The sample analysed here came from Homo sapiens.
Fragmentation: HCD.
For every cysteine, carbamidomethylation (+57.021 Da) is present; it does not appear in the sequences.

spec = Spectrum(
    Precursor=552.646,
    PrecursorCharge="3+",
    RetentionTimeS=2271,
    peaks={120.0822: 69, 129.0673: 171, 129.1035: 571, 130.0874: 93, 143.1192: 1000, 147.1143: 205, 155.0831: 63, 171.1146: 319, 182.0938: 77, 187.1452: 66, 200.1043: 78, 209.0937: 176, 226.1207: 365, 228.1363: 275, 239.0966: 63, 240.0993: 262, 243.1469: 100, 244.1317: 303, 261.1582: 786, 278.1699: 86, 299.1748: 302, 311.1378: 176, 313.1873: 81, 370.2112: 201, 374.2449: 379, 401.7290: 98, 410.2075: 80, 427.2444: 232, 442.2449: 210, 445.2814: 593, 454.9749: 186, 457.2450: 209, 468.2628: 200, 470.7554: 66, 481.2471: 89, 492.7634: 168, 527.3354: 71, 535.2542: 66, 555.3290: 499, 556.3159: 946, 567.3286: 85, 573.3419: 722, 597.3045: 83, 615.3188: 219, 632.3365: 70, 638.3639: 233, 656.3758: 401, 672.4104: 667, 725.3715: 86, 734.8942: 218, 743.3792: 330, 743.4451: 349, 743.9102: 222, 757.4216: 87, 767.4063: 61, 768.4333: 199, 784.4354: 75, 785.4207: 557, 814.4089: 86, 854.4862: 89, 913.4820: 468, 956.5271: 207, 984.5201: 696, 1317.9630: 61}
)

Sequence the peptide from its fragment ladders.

Given a precursor m/z of 552.646 and a charge of 3+, the neutral mass equals 1654.916 Da.

Stepping through the y ions from the C-terminus, beginning from water plus a proton (19.018):
y1 147.1143: +128.0965 = K
y2 261.1582: +114.0439 = N
y3 374.2449: +113.0867 = L/I
y4 445.2814: +71.0365 = A
y5 573.3419: +128.0605 = Q
y6 672.4104: +99.0685 = V
y7 743.4451: +71.0347 = A
From the final y ion to the whole peptide (MH+): 912.48 = residues left unassigned

b series, reading in from the N-terminus, initial value a proton (1.007):
b(n) 442.2449: +441.2376 = residues left unassigned
b(n) 555.3290: +113.0841 = L/I
b(n) 656.3758: +101.0468 = T
b(n) 785.4207: +129.0449 = E
b(n) 913.4820: +128.0613 = Q
b(n) 984.5201: +71.0381 = A

So far the sequence reads {441.2376}LTEQAVQALNK, with masses in place of the unread parts. Each L may be isoleucine.

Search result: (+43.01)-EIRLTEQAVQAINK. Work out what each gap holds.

441.2376: (+43.01)-EIR, 441.234 by calculation
Total: 1654.900 Da calculated, 1654.916 Da from the precursor.

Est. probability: 99%
Ions assigned:
  129.1035 y1-H2O+
  130.0874 y1-NH3+
  143.1192 internal AV-CO
  147.1143 y1+
  171.1146 internal AV
  200.1043 internal QA
  228.1363 internal VQ
  243.1469 y2-H2O+
  244.1317 y2-NH3+
  261.1582 y2+
  278.1699 b4++
  299.1748 internal QAV
  313.1873 internal QAI
  370.2112 internal AVQA
  374.2449 y3+
  442.2449 b3+
  445.2814 y4+
  457.2450 b7++
  492.7634 b8++
  527.3354 a4+
  555.3290 b4+
  556.3159 y5-NH3+
  573.3419 y5+
  638.3639 b5-H2O+
  656.3758 b5+
  672.4104 y6+
  743.4451 y7+
  767.4063 b6-H2O+
  785.4207 b6+
  854.4862 y8-NH3+
  913.4820 b7+
  956.5271 a8+
  984.5201 b8+